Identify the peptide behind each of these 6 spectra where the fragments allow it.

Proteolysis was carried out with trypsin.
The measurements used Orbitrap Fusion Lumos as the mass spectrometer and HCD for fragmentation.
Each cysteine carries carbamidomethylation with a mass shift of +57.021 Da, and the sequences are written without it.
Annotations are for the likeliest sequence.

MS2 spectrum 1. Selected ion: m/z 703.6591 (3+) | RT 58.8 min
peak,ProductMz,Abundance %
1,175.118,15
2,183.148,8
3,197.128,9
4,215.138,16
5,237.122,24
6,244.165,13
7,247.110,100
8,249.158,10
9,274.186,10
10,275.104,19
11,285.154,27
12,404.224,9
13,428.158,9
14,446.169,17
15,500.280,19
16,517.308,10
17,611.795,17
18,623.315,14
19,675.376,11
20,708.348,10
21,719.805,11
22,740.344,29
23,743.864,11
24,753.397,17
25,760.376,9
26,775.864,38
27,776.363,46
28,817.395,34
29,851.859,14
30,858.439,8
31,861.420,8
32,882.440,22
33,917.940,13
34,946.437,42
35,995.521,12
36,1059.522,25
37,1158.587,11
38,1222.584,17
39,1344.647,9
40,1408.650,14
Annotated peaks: 175.118 (y1+) | 428.158 (b4-H2O+) | 446.169 (b4+) | 611.795 (y10++) | 623.315 (y5+) | 708.348 (y13-CH4SO++) | 740.344 (y13++) | 743.864 (y14-CH4SO++) | 753.397 (y7-CH4SO+) | 760.376 (y6+) | 775.864 (y14++) | 776.363 (y14++ M+1) | 817.395 (y7+) | 882.440 (y8-CH4SO+) | 946.437 (y8+) | 995.521 (y9-CH4SO+) | 1059.522 (y9+) | 1158.587 (y10-CH4SO+) | 1222.584 (y10+) | 1344.647 (y12-CH4SO+) | 1408.650 (y12+)
Ranked matches:
* CLN(deam)GLAAGEYLEGHTSM(ox)IR 0.90
Calculated monoisotopic mass: 2107.9667 Da
Cleavages seen: 11 of 18
Observed mass: 2107.955 Da

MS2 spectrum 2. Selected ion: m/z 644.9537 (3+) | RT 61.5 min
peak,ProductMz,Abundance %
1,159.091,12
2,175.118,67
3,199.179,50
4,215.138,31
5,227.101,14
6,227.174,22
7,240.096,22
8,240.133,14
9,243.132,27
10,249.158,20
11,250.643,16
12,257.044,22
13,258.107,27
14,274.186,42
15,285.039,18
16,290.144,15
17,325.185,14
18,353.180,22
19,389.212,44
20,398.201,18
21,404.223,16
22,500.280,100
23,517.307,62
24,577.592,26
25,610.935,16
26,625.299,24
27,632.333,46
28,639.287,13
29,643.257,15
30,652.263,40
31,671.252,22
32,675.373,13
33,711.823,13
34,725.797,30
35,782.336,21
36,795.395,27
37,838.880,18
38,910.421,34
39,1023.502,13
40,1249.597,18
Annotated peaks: none made
Ranked matches: no confident match
Observed mass: 1931.839 Da

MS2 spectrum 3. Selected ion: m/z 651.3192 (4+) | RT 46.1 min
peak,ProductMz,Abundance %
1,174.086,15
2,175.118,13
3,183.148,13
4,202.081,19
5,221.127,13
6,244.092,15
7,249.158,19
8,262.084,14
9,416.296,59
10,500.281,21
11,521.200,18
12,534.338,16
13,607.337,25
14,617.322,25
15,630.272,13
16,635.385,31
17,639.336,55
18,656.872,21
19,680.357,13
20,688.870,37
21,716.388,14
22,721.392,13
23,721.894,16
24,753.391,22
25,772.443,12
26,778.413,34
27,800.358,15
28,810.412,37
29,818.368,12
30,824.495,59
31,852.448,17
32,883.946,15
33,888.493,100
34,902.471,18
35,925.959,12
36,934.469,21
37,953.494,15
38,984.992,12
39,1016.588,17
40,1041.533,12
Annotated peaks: 174.086 (a2+) | 202.081 (b2+) | 416.296 (y3+) | 521.200 (b5+) | 639.336 (y10++) | 680.357 (y11-NH3++) | 688.870 (y11++) | 753.391 (y12++) | 810.412 (y13++) | 818.368 (b8-H2O+) | 883.946 (y14++) | 925.959 (y15-NH3++) | 934.469 (y15++) | 984.992 (y16++) | 1041.533 (y17++)
Ranked matches:
* NSTAM(ox)LTTFNEVNM(diox)KPIMDLRK 0.25
* NSTAM(ox)LTTFNEVNMKPIM(diox)DLRK 0.10
Observed mass: 2601.248 Da

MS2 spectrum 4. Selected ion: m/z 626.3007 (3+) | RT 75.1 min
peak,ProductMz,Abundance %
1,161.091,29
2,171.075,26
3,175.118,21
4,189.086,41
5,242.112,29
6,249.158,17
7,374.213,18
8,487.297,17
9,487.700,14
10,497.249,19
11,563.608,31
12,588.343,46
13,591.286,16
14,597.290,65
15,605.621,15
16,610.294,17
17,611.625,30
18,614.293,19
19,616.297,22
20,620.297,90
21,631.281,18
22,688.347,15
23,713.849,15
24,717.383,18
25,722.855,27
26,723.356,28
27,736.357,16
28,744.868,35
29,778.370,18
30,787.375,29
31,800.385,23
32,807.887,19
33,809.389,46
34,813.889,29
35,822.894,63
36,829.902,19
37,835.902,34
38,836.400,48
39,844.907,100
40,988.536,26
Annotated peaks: none made
Ranked matches: no peptide assigned
Observed mass: 1875.880 Da

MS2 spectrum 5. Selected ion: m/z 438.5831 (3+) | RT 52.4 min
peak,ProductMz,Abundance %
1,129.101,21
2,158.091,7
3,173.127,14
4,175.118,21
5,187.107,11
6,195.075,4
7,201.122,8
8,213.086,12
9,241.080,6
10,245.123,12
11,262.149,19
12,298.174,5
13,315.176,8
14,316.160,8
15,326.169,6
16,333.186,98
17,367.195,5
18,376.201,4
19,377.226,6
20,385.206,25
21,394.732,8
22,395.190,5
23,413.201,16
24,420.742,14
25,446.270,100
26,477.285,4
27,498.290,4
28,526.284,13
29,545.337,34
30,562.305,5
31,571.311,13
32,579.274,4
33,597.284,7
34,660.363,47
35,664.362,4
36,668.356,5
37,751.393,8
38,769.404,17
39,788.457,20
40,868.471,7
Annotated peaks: 158.091 (y1-NH3+) | 173.127 (a2+) | 175.118 (y1+) | 195.075 (T(-h2o)E-H2O internal) | 201.122 (b2+) | 213.086 (T(-h2o)E internal) | 245.123 (y2-NH3+) | 262.149 (y2+) | 315.176 (y3-H2O+) | 316.160 (y3-NH3+) | 326.169 (LT(-h2o)E internal) | 333.186 (y3+) | 376.201 (b7-H2O++) | 385.206 (b7++) | 394.732 (y7++) | 395.190 (b4-H2O+) | 413.201 (b4+) | 446.270 (y4+) | 498.290 (a5+) | 526.284 (b5+) | 545.337 (y5+) | 660.363 (y6+) | 751.393 (b7-H2O+) | 769.404 (b7+) | 788.457 (y7+) | 868.471 (b8+)
Ranked matches:
* SLT(-h2o)EIKDVLASR 0.55
* SLTE(-h2o)IKDVLASR 0.30
* S(-h2o)LTEIKDVLASR 0.05
Observed mass: 1312.727 Da

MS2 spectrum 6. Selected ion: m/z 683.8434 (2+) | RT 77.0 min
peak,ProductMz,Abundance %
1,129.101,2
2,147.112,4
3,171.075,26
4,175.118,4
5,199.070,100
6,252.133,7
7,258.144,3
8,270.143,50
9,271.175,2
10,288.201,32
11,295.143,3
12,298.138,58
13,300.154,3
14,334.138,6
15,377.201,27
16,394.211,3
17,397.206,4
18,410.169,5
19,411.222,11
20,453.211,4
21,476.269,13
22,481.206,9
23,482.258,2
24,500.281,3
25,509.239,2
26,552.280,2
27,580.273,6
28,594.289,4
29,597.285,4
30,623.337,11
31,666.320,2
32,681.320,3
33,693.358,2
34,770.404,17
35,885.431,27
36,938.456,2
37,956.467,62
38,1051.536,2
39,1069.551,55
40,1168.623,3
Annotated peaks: 129.101 (y1-H2O+) | 147.112 (y1+) | 171.075 (a2+) | 199.070 (b2+) | 258.144 (y2-H2O+) | 270.143 (a3+) | 295.143 (FF internal) | 298.138 (b3+) | 300.154 (IAD internal) | 334.138 (ADF internal) | 377.201 (y3+) | 394.211 (FFV internal) | 410.169 (DFF internal) | 411.222 (b4+) | 476.269 (y4+) | 481.206 (ADFF internal) | 482.258 (b5+) | 509.239 (DFFV internal) | 597.285 (b6+) | 623.337 (y5+) | 770.404 (y6+) | 885.431 (y7+) | 938.456 (y8-H2O+) | 956.467 (y8+) | 1051.536 (y9-H2O+) | 1069.551 (y9+) | 1168.623 (y10+)
Ranked matches:
* (+26)-DGVIADFFVTEK 0.85
Calculated monoisotopic mass: 1365.6816 Da
Cleavages seen: 9 of 11
Observed mass: 1365.672 Da